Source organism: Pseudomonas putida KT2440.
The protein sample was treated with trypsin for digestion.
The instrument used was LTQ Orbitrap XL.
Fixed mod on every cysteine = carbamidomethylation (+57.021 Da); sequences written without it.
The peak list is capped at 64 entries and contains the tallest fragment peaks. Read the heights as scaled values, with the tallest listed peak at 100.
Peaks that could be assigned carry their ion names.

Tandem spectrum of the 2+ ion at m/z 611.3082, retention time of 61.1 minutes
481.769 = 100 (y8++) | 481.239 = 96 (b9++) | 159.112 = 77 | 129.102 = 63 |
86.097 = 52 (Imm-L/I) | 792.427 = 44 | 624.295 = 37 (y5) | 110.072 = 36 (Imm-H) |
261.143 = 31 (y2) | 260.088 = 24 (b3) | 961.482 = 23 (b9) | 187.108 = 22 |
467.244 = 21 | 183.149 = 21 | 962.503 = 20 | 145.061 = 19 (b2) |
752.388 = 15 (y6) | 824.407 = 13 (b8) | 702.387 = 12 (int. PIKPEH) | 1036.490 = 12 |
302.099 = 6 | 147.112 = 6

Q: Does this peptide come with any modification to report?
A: None.

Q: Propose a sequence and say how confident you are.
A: {"SGDPIKPEHLE": "99%"}